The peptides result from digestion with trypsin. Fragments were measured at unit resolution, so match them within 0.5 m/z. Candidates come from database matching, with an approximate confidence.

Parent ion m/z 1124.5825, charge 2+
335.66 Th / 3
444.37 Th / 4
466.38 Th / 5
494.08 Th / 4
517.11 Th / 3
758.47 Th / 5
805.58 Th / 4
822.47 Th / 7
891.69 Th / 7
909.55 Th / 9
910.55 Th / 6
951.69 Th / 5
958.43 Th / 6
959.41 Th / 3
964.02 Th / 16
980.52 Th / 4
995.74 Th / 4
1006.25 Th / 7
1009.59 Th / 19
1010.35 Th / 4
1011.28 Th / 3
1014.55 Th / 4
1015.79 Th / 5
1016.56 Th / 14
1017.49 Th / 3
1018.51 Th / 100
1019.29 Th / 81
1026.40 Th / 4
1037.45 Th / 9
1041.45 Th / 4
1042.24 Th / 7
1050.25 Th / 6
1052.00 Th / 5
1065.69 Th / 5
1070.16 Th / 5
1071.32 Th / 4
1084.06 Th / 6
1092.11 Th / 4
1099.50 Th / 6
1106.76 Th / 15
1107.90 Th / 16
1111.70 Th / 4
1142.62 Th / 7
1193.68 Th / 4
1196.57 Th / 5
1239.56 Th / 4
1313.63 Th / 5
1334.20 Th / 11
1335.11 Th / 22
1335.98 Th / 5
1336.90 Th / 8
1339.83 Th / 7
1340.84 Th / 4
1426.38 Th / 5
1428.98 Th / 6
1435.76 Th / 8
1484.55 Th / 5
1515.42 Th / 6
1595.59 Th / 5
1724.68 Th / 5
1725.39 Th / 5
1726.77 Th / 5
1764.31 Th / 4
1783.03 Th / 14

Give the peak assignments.
466.38,y4
822.47,y8
909.55,y9
980.52,y10
1037.45,y11
1435.76,y15
1018.51,y20²⁺
1339.83,b13
1783.03,b18
805.58,y8-NH3
1009.59,y20-H2O²⁺
1106.76,b10-H2O
1193.68,b11-H2O
910.55,y9 M+1
1340.84,b13 M+1

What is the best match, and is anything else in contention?
1) IVPTIEC(cam)TPLSGASGSLVMTSK (confidence 99%)